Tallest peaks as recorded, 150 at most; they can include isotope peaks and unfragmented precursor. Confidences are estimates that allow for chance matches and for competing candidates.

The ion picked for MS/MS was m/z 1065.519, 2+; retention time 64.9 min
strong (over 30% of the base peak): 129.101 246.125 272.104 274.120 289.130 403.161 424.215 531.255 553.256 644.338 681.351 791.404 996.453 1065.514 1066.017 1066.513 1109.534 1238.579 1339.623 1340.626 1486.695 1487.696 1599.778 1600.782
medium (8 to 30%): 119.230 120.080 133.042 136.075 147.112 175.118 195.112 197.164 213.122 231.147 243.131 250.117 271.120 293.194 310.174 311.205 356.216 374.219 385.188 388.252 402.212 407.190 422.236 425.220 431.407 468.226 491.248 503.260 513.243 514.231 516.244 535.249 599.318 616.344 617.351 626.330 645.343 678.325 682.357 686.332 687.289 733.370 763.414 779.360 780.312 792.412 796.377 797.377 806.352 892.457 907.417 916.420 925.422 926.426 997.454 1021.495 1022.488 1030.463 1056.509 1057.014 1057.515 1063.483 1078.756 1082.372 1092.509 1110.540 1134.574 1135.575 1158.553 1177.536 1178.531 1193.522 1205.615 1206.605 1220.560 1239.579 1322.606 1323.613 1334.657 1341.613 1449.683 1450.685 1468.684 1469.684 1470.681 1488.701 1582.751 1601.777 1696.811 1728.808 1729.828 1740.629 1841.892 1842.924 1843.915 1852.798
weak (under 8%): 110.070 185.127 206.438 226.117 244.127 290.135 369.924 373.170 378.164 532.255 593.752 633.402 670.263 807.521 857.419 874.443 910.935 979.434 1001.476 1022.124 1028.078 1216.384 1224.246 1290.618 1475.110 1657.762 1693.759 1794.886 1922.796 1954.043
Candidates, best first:
#1 KC[Carbamidomethyl]LELFTELAEDKENYK	99%
PTMs: carbamidomethylation on C2
Monoisotopic mass: 2129.0351 Da
Backbone bonds with an ion: 16 of 16
From protein: Heat shock protein HSP 90-alpha (HSP90AA1, P07900)
Position in protein: 419-435
Organism: Homo sapiens
Precursor neutral mass: 2129.023 Da
Order not shown by the fragments: none
Ion assignments:
120.080  immonium F
129.101  y1-H2O+
133.042  immonium C(cam)
136.075  immonium Y
147.112  y1+
185.127  int(LA)
243.131  int(LE)
244.127  int(DK)
246.125  int(C[Carbamidomethyl]L-CO)
271.120  b2-H2O+
272.104  b2-NH3+
274.120  int(C[Carbamidomethyl]L)
289.130  b2+
290.135  b2+ isotope
310.174  y2+
356.216  int(LEL)
373.170  int(EDK)
374.219  a3+
378.164  int(FTE)
385.188  b3-NH3+
402.212  b3+
403.161  int(C[Carbamidomethyl]LE)
407.190  y3-NH3+
424.215  y3+
425.220  y3+ isotope
491.248  int(ELFT)
503.260  a4+
513.243  b4-H2O+
514.231  b4-NH3+
516.244  int(C[Carbamidomethyl]LEL)
531.255  b4+
532.255  b4+ isotope
535.249  y4-H2O+
553.256  y4+
616.344  a5+
617.351  a5+ isotope
626.330  b5-H2O+
644.338  b5+
645.343  b5+ isotope
681.351  y5+
682.357  y5+ isotope
763.414  a6+
779.360  y6-NH3+
791.404  b6+
792.412  b6+ isotope
796.377  y6+
797.377  y6+ isotope
874.443  b7-H2O+
892.457  b7+
907.417  y7-H2O+
910.935  b15++
925.422  y7+
926.426  y7+ isotope
979.434  y8-NH3+
996.453  y8+
997.454  y8+ isotope
1001.476  y16++
1021.495  b8+
1056.509  parent-H2O++
1057.014  parent-NH3++
1057.515  parent-NH3++ isotope
1065.514  parent++
1066.017  parent++ isotope
1066.513  parent++ 2nd isotope
1092.509  y9-NH3+
1109.534  y9+
1110.540  y9+ isotope
1134.574  b9+
1135.575  b9+ isotope
1205.615  b10+
1220.560  y10-H2O+
1238.579  y10+
1239.579  y10+ isotope
1322.606  y11-NH3+
1323.613  y11-NH3+ isotope
1334.657  b11+
1339.623  y11+
1340.626  y11+ isotope
1449.683  b12+
1450.685  b12+ isotope
1468.684  y12-H2O+
1469.684  y12-NH3+
1470.681  y12-NH3+ isotope
1486.695  y12+
1487.696  y12+ isotope
1488.701  y12+ 2nd isotope
1582.751  y13-NH3+
1599.778  y13+
1600.782  y13+ isotope
1601.777  y13+ 2nd isotope
1728.808  y14+
1841.892  y15+

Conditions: Material from Homo sapiens was analysed. Conditions of this sample: clinical group: histologically normal; time: adult; material: ovary; extract: SDS-PAGE gel protein fractionation; method: gel fractionation, LTQ Orbitrap Elite; fraction: 10. Proteolysis: trypsin. Fragmentation method: HCD.